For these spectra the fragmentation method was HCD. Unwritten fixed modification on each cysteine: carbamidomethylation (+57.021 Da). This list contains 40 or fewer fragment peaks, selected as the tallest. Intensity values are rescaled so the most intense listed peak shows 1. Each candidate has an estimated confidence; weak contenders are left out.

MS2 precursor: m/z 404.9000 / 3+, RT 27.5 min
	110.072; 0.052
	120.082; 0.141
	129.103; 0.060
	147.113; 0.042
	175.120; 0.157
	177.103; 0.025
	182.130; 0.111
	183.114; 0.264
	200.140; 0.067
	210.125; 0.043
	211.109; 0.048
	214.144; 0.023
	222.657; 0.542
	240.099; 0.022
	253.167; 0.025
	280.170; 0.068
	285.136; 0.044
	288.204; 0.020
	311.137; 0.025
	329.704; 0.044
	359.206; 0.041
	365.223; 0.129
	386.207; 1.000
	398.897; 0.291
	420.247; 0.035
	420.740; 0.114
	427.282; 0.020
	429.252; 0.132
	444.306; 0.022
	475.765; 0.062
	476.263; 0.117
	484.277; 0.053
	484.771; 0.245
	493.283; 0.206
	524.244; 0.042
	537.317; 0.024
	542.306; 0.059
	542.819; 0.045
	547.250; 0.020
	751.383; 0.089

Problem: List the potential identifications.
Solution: QVQQAVDLRR
Confidence: firm
Not ruled out: none in contention

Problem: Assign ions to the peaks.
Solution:
222.657 y3++
398.897 p-H2O+++
484.771 y8-NH3++
493.283 y8++
175.120 y1
429.252 y7++
365.223 y6++
420.740 y7-NH3++
751.383 b7-H2O
280.170 y4++
200.140 a2
542.306 y4-NH3
484.277 y8-H2O++
211.109 b2-NH3
542.819 y9++
329.704 y5++
210.125 b2-H2O
420.247 y7-H2O++
214.144 y3-NH3++
444.306 y3
427.282 y3-NH3

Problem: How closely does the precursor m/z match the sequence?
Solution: Against the calculated m/z of 404.8984, the error is +3.9 ppm.

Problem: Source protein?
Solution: Bone morphogenetic protein 1 (BMP1, P13497), residues 67 to 76.

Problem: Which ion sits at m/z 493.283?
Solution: For m/z 493.283, the assignment is y8++: the last 8 residues (QQAVDLRR), charge 2+.

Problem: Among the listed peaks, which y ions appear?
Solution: y1, y3, y4, y5, y6, y7, y8 and y9.